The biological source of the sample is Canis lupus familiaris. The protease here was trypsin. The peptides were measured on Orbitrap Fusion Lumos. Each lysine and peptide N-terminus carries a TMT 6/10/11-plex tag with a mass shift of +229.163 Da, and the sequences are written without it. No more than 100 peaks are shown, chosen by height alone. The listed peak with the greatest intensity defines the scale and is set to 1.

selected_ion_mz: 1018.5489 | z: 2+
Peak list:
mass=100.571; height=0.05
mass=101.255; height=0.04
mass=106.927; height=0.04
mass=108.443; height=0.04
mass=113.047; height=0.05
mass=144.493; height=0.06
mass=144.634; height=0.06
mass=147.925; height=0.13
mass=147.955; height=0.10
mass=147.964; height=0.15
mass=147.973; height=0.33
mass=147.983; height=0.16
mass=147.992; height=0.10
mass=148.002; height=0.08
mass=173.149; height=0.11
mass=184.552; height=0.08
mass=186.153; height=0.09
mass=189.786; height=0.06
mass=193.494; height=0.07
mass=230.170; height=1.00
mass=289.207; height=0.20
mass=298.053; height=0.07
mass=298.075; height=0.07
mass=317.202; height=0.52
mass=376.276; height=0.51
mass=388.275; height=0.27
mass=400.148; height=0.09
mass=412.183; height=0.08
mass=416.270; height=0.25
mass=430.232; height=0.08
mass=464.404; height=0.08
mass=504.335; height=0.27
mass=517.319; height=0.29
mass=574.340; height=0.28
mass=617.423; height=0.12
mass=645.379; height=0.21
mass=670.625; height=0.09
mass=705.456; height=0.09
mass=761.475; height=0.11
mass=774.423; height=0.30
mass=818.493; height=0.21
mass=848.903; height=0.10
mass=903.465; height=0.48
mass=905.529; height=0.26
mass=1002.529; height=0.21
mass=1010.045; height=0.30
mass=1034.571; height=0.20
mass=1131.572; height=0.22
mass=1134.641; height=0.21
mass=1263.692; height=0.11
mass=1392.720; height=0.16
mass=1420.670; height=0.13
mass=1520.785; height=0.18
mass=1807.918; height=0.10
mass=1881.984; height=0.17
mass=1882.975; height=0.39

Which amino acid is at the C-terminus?
K, that is, lysine.

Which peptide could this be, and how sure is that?
SVTGAEEVESGGSLQK
Estimated confidence: very high, 99%

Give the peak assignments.
m/z 230.170: intact tag
m/z 289.207: a1
m/z 317.202: b1
m/z 376.276: y1
m/z 388.275: a2
m/z 416.270: b2
m/z 504.335: y2
m/z 517.319: b3
m/z 574.340: b4
m/z 617.423: y3
m/z 645.379: b5
m/z 761.475: y5
m/z 774.423: b6
m/z 818.493: y6
m/z 903.465: b7
m/z 905.529: y7
m/z 1002.529: b8
m/z 1010.045: precursor-NH3²⁺
m/z 1034.571: y8
m/z 1131.572: b9

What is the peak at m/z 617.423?
The signal at m/z 617.423 corresponds to y3, namely the last 3 residues (LQK), charge 1+.

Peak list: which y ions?
y1, y2, y3, y5, y6, y7 and y8.

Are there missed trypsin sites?
None were missed.

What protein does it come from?
Calpain-2 catalytic subunit (CAPN2, A0A8C0SUD0), residues 265 to 280.